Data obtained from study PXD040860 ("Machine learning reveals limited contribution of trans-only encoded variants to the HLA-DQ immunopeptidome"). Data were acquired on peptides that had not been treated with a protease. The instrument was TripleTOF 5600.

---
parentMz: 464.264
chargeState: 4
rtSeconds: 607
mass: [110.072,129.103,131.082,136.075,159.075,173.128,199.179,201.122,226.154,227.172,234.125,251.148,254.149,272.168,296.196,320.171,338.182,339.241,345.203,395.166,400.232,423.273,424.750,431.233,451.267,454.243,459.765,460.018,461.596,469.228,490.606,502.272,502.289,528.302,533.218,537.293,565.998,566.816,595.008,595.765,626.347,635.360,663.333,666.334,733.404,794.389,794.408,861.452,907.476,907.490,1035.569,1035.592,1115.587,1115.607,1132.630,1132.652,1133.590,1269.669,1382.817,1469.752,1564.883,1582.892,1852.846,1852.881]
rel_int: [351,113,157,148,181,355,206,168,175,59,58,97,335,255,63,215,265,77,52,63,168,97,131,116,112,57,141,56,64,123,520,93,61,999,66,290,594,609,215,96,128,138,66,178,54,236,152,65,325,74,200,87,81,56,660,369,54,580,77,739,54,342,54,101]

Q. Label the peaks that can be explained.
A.
| m/z | ion |
|---|---|
| 400.23 | y3 +QPR |
| 537.29 | y4 +H |
| 666.33 | y5 +E |
| 794.39 | y6 +Q |
| 907.48 | y7 +I |
| 454.24 | y7^2 |
| 1035.57 | y8 +K |
| 1132.63 | y9 +P |
| 566.82 | y9^2 |
| 1269.67 | y10 +H |
| 635.36 | y10^2 |
| 461.60 | y11^3 +I |
| 490.61 | y12^3 +S |
| 566.00 | y14^3 +II |
| 424.75 | y14^4 |
| 595.01 | y15^3 +S |
| 159.08 | b2 +AS |
| 272.17 | b3 +I |
| 1582.89 | b14 |
| 528.30 | b14^3 |
| 1115.59 | y9-NH3 |
| 626.35 | y10-H2O^2 |
| 254.15 | b3-H2O |
| 1564.88 | b14-H2O |
| 131.08 | a2 |
| 459.77 | p-H2O^4 |
| 460.02 | p-NH3^4 |
| 173.13 | int. SI-CO |
| 199.18 | int. II-CO |
| 201.12 | int. SI |
| 226.15 | int. PK |
| 227.17 | int. II |
| 251.15 | int. IH |
| 320.17 | int. SIH-H2O |
| 338.18 | int. SIH |
| 339.24 | int. PKI |
| 395.17 | int. QEH |
| 451.27 | int. ISIH |
| 733.40 | int. PKIQEH |
| 110.07 | imm. H |

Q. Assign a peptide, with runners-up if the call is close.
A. ASIISIHPKIQEHQPR
Estimated confidence: firm